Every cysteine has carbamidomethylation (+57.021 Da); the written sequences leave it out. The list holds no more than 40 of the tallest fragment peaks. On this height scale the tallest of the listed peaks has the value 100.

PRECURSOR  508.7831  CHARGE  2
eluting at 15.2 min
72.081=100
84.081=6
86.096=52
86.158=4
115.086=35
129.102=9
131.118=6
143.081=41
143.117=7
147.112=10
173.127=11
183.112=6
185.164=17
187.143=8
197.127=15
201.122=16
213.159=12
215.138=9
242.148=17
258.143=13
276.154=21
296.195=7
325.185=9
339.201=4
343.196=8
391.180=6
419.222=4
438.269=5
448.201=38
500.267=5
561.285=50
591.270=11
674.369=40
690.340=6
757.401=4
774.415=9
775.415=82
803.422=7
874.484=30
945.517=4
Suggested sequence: AAVTLLGDEK
Conf.: almost certain
Modified residues: none; Elemental formula: C44H77N11O16; Calculated mass: 1015.5550 Da; Cleavages seen: 9 of 9; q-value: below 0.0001; Neutral mass: 1015.552 Da; Order not shown by the fragments: none
What each peak is:
72.081=100 <V immonium>
84.081=6 <K-NH3 immonium>
86.096=52 <L/I immonium>
86.158=4 <unassigned>
115.086=35 <a2>
129.102=9 <y1-H2O>
131.118=6 <unassigned>
143.081=41 <b2>
143.117=7 <unassigned>
147.112=10 <y1>
173.127=11 <VT-CO internal>
183.112=6 <VT-H2O internal>
185.164=17 <unassigned>
187.143=8 <TL-CO internal>
197.127=15 <TL-H2O internal>
201.122=16 <VT internal>
213.159=12 <unassigned>
215.138=9 <TL internal>
242.148=17 <b3>
258.143=13 <y2-H2O>
276.154=21 <y2>
296.195=7 <unassigned>
325.185=9 <b4-H2O>
339.201=4 <unassigned>
343.196=8 <b4>
391.180=6 <y3>
419.222=4 <unassigned>
438.269=5 <b5-H2O>
448.201=38 <y4>
500.267=5 <p-NH3++>
561.285=50 <y5>
591.270=11 <unassigned>
674.369=40 <y6>
690.340=6 <unassigned>
757.401=4 <y7-H2O>
774.415=9 <unassigned>
775.415=82 <y7>
803.422=7 <unassigned>
874.484=30 <y8>
945.517=4 <y9>

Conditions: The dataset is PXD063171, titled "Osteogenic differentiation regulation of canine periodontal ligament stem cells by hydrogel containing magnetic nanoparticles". Material from Canis lupus lupus was analysed. Recorded for this sample: material: periodontal ligament stem cells. Proteins were proteolysed with trypsin. MS instrument: Q Exactive.